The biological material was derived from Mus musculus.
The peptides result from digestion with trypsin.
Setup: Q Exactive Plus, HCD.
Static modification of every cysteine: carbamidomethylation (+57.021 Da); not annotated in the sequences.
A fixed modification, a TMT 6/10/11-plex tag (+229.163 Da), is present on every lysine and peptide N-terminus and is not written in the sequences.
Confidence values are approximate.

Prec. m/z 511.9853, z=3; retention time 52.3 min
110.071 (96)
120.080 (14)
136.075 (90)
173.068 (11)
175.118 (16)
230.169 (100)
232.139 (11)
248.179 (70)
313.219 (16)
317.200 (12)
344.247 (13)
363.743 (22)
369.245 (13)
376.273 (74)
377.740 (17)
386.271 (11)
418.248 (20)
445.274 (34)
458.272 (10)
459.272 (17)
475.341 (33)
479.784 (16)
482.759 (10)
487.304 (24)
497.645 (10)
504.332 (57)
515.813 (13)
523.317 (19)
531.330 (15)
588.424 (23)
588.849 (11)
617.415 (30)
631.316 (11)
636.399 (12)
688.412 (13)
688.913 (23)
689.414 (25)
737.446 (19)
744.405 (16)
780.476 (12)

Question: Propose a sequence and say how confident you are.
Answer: RPGLTYLQK
Match confidence: secure

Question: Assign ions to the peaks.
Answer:
cleaved tag	230.169
imm. Y	136.075
y1	376.273
y2	504.332
y3	617.415
y2-NH3	487.304
b5-NH3	737.446
b3-NH3	523.317
b6++	459.272
b5++	377.740
b7++	515.813
y4	780.476
b4-NH3	636.399
b1	386.271

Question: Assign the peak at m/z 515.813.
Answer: The ion observed at m/z 515.813 is b7++. It represents the first 7 residues (RPGLTYL), charge 2+.

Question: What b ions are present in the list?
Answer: b1, b5, b6 and b7.

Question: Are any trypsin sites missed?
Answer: Missed cleavages: none.

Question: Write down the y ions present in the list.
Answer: y1, y2, y3 and y4.